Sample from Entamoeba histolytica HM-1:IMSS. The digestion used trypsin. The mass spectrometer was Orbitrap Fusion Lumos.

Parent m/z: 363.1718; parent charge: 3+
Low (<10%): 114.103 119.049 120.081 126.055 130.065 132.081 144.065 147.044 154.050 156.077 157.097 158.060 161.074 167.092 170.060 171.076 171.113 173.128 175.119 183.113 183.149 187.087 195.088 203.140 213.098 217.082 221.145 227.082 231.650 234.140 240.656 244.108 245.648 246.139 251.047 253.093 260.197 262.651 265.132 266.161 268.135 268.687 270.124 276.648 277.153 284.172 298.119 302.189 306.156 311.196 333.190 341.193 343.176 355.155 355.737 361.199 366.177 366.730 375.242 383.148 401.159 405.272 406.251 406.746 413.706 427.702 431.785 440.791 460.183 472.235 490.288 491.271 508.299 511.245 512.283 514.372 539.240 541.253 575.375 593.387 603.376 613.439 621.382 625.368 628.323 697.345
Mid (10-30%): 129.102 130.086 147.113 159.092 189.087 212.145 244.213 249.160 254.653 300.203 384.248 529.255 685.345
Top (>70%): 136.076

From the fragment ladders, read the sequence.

The precursor m/z of 363.1718 at charge 3+ translates to a neutral mass of 1086.494 Da.

Beginning at water plus a proton (19.018), read the y ions from the C-terminus:
y1 147.113: +128.095 = K
y2 284.172: +137.059 = H
y3 341.193: +57.021 = G
y4 472.235: +131.042 = M
y5 529.255: +57.020 = G
y6 628.323: +99.068 = V
y7 685.345: +57.022 = G
Delta mass, final y ion to intact peptide (MH+): 402.16 = a gap, not read here

Take a proton (1.007) as the start and read the b series from the N-terminus:
b2 217.082: +216.075 = a gap that could be D + T, or E + S
b4 460.183: +243.101 = a gap that could be D + Q, or E + N, or G + W

Joining the ladders at b 217.082 and y 685.345: 186.08 = W

These singly charged ions give only part of the sequence: [216.075 Da]WGVGMGHK.

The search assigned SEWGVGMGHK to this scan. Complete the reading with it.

The gap of 216.075 is SE, calculated 216.075.
Its calculated mass is 1086.492 Da, and the precursor gives 1086.494.

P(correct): 0.99
Fragment assignments:
y1-H2O	129.102
y1-NH3	130.086
y1	147.113
immonium W	159.092
a2	189.087
b2	217.082
y5^2+	265.132
y2-H2O	266.161
y2	284.172
y6-NH3^2+	306.156
y3	341.193
y7^2+	343.176
GMGH internal	383.148
y8-NH3^2+	427.702
b4	460.183
y4	472.235
y5	529.255
y6	628.323
y7	685.345